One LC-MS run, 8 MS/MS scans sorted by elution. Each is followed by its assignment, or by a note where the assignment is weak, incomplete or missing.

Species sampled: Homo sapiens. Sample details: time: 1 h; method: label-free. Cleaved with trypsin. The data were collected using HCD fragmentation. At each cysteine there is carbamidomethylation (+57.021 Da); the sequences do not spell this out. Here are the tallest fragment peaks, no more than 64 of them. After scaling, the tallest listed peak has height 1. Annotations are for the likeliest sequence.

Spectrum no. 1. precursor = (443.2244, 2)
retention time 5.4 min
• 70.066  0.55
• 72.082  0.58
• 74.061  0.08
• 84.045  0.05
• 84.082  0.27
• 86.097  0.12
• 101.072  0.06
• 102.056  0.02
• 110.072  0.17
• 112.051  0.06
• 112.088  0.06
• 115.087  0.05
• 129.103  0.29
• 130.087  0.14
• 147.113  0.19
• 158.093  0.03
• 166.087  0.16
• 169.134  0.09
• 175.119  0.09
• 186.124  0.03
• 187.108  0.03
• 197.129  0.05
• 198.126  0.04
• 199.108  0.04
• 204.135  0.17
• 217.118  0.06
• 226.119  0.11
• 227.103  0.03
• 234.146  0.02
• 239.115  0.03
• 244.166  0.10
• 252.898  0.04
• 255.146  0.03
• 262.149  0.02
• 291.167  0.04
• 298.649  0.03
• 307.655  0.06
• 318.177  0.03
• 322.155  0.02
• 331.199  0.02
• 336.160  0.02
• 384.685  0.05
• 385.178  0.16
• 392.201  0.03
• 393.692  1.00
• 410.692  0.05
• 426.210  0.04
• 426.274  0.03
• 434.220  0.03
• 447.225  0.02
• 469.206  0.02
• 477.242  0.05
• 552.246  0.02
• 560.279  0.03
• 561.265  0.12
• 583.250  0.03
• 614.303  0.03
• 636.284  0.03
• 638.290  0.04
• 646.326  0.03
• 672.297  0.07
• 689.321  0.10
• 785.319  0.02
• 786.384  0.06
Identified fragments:
m/z 70.066: Imm-P
m/z 72.082: Imm-V
m/z 84.045: Imm-Q-17
m/z 84.082: Imm-K-17
m/z 101.072: Imm-Q
m/z 129.103: y(1)-18
m/z 130.087: y(1)-17
m/z 147.113: y(1)
m/z 169.134: a(2)
m/z 186.124: y(2)-18
m/z 187.108: y(2)-17
m/z 197.129: b(2)
m/z 198.126: internal PQ-28
m/z 204.135: y(2)
m/z 226.119: internal PQ
m/z 385.178: y(7)-17(2+)
m/z 393.692: y(7)(2+)
m/z 434.220: prec-18(2+)
m/z 447.225: y(4)
m/z 561.265: y(5)
m/z 583.250: internal PQNQN(deam)
m/z 672.297: y(6)-17
m/z 689.321: y(6)
m/z 786.384: y(7)
Rank 1: VPQNQN(deam)GK, favoured, 65% or VPQNQ(deam)NGK, outside chance, 25% or VPQN(deam)QNGK, outside chance, 5%
The site of the modification is ambiguous.

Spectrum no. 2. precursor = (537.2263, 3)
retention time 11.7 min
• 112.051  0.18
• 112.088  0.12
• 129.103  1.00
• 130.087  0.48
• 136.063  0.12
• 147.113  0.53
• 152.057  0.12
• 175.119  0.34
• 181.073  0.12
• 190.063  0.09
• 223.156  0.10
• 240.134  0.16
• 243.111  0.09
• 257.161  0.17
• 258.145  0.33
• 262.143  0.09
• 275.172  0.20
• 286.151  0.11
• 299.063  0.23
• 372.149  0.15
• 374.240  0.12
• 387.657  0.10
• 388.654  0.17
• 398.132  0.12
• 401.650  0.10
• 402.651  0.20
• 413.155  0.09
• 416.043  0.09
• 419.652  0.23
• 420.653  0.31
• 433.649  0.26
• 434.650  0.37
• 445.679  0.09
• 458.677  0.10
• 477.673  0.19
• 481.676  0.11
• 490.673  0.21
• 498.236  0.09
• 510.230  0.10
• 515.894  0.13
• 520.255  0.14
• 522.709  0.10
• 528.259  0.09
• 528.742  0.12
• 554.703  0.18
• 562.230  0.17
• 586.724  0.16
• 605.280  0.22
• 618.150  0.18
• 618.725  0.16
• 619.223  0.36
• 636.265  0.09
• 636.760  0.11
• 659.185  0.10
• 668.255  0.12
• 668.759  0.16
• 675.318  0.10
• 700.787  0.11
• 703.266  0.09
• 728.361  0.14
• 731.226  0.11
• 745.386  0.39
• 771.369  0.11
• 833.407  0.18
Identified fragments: no ion series assigned
Rank 1: unassigned

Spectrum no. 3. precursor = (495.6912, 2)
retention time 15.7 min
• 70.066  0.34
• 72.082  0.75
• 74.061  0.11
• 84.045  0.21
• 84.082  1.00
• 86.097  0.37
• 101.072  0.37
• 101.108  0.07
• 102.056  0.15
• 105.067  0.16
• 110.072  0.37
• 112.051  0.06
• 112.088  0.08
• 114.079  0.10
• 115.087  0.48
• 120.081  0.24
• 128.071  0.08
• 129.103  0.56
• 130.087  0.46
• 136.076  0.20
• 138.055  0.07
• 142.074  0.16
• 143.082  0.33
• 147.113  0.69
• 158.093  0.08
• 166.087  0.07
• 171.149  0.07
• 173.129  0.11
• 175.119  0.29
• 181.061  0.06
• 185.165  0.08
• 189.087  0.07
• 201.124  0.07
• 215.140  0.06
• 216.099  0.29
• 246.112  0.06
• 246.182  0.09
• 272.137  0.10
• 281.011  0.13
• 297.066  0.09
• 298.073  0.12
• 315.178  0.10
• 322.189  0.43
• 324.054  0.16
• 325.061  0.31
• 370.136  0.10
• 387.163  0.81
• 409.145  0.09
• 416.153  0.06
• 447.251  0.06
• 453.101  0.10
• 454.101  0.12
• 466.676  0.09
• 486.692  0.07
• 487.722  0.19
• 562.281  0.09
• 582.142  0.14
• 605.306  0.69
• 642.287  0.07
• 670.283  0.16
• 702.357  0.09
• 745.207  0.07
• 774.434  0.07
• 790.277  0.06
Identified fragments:
m/z 72.082: Imm-V
m/z 84.045: Imm-E-18
m/z 84.082: Imm-K-17
m/z 101.072: Imm-Q
m/z 101.108: Imm-K
m/z 102.056: Imm-E
m/z 115.087: a(2)
m/z 129.103: y(1)-18
m/z 130.087: y(1)-17
m/z 136.076: Imm-Y
m/z 143.082: b(2)
m/z 147.113: y(1)
m/z 246.182: y(2)
m/z 453.101: b(4)
m/z 486.692: prec-18(2+)
m/z 582.142: b(5)
m/z 745.207: b(6)
Rank 1: AAQEEYVK with an iron(III) ion in place of three protons (+52.911 Da) (unlocalised), probable, 90%

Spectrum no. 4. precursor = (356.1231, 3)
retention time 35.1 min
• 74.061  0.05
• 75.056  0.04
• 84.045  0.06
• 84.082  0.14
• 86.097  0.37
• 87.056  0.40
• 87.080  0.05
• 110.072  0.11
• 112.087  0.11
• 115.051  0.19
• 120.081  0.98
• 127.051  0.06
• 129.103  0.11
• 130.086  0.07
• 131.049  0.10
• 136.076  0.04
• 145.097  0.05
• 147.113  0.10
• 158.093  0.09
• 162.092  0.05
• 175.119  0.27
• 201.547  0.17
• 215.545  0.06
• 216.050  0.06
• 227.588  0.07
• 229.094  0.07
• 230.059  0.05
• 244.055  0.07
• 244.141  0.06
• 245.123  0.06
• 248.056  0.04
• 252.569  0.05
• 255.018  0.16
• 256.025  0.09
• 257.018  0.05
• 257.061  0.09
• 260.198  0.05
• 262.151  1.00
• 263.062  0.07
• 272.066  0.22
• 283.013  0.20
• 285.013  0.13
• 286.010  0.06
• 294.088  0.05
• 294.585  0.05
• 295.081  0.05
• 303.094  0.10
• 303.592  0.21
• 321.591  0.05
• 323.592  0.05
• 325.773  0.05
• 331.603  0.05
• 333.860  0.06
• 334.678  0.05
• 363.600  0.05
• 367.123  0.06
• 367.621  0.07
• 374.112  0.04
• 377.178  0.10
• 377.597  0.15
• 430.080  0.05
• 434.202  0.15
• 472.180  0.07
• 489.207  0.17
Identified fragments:
m/z 87.056: a(2)
m/z 112.087: Imm-R-17
m/z 115.051: b(2)
m/z 120.081: Imm-F
m/z 158.093: y(1)-17
m/z 175.119: y(1)
m/z 215.545: y(3)(2+)
m/z 229.094: b(3)
m/z 244.055: y(4)(2+)
m/z 244.141: y(2)-18
m/z 245.123: y(2)-17
m/z 262.151: y(2)
Rank 1: GGNFGFGDSR + an iron(III) ion in place of three protons (+52.911 Da) (site open), probable, 90%

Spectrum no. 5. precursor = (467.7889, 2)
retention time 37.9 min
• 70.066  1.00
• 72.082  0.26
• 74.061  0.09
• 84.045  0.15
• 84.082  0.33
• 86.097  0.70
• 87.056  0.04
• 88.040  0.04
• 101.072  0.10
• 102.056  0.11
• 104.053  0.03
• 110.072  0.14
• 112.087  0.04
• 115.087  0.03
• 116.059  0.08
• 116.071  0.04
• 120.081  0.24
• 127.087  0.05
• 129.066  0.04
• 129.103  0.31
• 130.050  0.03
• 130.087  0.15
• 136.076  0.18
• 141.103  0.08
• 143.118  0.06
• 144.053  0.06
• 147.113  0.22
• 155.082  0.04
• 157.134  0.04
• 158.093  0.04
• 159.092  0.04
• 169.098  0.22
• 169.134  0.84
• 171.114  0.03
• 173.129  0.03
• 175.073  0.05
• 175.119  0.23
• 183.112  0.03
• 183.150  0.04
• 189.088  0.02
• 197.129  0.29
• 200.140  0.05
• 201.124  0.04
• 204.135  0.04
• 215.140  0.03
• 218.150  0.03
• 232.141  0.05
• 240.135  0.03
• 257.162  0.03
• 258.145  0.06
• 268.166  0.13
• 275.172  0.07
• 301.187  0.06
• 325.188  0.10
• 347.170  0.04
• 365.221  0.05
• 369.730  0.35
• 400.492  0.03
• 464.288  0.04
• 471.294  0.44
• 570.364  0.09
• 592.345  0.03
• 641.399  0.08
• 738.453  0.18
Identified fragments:
m/z 70.066: Imm-P
m/z 72.082: Imm-V
m/z 84.045: Imm-Q-17
m/z 84.082: Imm-K-17
m/z 101.072: Imm-Q
m/z 129.103: y(1)-18
m/z 130.087: y(1)-17
m/z 141.103: internal PA-28
m/z 143.118: internal AV-28
m/z 147.113: y(1)
m/z 169.098: internal PA
m/z 169.134: a(2)
m/z 171.114: internal AV
m/z 197.129: b(2)
m/z 257.162: y(2)-18
m/z 258.145: y(2)-17
m/z 268.166: internal VPA
m/z 275.172: y(2)
m/z 325.188: internal PVQ
m/z 365.221: b(4)
m/z 369.730: y(7)(2+)
m/z 464.288: b(5)
m/z 471.294: y(4)
m/z 570.364: y(5)
m/z 592.345: internal PAVPVQ
m/z 641.399: y(6)
m/z 738.453: y(7)
Rank 1: PVPAVPVQK, secure, 99%
Order not fixed by the main ion series: P1-V2, P6-V7

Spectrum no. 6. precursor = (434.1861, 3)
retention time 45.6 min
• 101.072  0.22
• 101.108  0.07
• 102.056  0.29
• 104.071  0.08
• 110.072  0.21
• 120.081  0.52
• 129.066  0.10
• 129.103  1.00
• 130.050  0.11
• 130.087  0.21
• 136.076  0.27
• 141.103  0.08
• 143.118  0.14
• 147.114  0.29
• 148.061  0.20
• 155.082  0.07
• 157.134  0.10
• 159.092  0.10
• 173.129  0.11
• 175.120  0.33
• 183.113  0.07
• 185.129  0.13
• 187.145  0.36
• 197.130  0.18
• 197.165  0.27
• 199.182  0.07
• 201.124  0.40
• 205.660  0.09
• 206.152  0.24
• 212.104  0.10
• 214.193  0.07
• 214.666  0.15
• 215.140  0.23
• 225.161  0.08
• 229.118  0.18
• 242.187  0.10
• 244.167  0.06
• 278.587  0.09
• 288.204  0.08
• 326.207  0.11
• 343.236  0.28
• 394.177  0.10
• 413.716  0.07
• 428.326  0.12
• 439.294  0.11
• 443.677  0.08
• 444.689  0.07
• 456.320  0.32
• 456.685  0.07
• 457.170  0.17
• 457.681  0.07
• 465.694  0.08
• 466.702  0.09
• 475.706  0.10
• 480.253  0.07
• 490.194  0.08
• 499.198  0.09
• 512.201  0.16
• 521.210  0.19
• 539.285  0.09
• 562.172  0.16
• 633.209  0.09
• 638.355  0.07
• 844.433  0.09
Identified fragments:
m/z 101.072: Imm-Q
m/z 101.108: a(1)
m/z 102.056: Imm-E
m/z 130.050: y(1)-18
m/z 148.061: y(1)
m/z 214.193: a(2)
m/z 225.161: b(2)-17
m/z 242.187: b(2)
m/z 326.207: b(3)-17
m/z 343.236: b(3)
m/z 428.326: a(4)
m/z 439.294: b(4)-17
m/z 456.320: b(4)
Rank 1: KITIADCGQLE with an iron(III) ion in place of three protons (+52.911 Da) (unlocalised), probable, 90%

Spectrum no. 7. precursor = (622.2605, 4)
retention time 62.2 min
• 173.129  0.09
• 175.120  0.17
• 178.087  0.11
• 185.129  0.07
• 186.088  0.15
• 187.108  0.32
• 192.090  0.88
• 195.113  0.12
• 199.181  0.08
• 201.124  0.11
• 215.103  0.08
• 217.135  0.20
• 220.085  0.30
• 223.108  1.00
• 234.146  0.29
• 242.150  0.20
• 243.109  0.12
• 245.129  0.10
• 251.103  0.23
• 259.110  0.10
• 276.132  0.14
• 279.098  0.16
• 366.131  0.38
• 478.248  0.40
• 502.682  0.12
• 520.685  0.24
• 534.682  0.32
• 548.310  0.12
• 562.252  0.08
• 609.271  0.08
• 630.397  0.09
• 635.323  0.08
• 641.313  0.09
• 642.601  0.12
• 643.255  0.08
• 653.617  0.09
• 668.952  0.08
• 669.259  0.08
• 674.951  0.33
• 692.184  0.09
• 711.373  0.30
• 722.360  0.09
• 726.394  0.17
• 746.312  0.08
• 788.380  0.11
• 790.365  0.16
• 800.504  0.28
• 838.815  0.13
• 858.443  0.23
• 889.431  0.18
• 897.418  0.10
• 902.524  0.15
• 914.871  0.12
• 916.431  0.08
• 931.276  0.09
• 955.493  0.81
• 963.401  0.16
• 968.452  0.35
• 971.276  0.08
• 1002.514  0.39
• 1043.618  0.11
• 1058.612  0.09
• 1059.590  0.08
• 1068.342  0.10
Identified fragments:
m/z 223.108: a(2)
m/z 234.146: y(2)
m/z 251.103: b(2)
m/z 366.131: b(3)
m/z 478.248: y(8)(2+)
m/z 548.310: y(5)
m/z 562.252: b(5)
m/z 609.271: internal PFYSN
m/z 711.373: y(6)
m/z 858.443: y(7)
m/z 955.493: y(8)
Rank 1: SYDVPPPPM(ox)EPDHPFYSNISK + an iron(III) ion in place of three protons (+52.911 Da) (site open), uncertain, 40% or something else, uncertain, 60%

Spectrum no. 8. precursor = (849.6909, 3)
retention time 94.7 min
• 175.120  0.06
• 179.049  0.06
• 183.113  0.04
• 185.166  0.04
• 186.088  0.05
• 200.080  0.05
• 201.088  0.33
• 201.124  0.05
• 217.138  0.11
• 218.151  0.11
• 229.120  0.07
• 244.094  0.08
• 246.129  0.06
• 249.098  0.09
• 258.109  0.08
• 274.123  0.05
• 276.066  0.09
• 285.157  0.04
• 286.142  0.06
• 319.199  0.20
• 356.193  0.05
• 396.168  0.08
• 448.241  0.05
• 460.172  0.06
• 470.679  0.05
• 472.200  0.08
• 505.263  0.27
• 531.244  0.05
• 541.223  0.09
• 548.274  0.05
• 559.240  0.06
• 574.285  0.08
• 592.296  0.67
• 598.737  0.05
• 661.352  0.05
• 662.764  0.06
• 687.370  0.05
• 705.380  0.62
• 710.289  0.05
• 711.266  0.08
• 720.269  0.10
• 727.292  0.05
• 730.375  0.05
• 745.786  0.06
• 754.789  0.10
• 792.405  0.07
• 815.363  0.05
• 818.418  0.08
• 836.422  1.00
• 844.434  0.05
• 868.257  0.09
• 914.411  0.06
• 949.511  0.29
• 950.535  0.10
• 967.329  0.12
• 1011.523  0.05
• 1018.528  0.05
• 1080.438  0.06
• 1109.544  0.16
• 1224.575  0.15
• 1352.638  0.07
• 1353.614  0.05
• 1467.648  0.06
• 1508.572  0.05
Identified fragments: no ion series assigned
Rank 1: not identified